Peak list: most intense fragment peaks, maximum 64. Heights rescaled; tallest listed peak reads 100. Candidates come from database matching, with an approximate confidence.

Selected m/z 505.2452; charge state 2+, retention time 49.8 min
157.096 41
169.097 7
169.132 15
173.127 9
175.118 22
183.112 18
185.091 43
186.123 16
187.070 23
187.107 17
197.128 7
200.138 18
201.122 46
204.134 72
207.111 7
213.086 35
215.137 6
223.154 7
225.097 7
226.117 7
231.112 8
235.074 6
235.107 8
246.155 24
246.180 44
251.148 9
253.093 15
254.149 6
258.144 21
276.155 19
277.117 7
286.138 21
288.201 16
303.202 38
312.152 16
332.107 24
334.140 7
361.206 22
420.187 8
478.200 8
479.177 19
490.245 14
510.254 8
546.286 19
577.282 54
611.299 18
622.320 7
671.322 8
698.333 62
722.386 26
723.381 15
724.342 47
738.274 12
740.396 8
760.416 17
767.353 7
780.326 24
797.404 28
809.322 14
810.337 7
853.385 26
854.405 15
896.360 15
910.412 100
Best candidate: DPVSTSFEK
P(correct): 0.98
Chemical formula: C44H68N10O17; Share of listed intensity explained: 19%; Backbone bonds with an ion: 5 of 8; Observed mass: 1008.476 Da; Residues whose order the peaks leave open: D1-P2, S6-F7, E8-K9
Assignments:
276.155	y2
510.254	y4
611.299	y5
698.333	y6
797.404	y7
213.086	b2
312.152	b3
258.144	y2-H2O
185.091	a2

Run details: Enzyme: trypsin. Acquired on Q Exactive.